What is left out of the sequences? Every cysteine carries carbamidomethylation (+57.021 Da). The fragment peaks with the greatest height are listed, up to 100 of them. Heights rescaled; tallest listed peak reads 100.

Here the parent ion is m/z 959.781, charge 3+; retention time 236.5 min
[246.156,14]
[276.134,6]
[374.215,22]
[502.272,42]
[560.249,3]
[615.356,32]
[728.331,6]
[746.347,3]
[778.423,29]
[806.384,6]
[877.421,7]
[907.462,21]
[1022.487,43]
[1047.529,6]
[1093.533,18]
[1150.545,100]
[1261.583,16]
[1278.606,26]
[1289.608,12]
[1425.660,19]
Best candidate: GGATCLSVLTDVDYFQGADEYLQQAR, probability 99%
PTMs: only the fixed ones
Formula: C124H189N33O44S
Calculated mass: 2876.3287 Da
Backbone bonds with an ion: 14 of 25
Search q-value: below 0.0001
From protein: Indole-3-glycerol phosphate synthase (trpC, Q88QR6)
Species: Pseudomonas putida
Fragment matches:
246.156: y2
276.134: internal FQ
374.215: y3
502.272: y4
560.249: b6
615.356: y5
728.331: b8-H2O
746.347: b8
778.423: y6
907.462: y7
1022.487: y8
1093.533: y9
1150.545: y10
1261.583: y11-NH3
1278.606: y11
1289.608: b13
1425.660: y12

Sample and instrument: The analysed material came from Pseudomonas putida KT2440. Conditions of this sample: strain: PaW85 (KT2440 isogenic); material: whole cells; genotype: rluA deletion; medium: M9 glucose + casamino acids; time: mid-log phase. Protease: trypsin. Run on LTQ Orbitrap XL.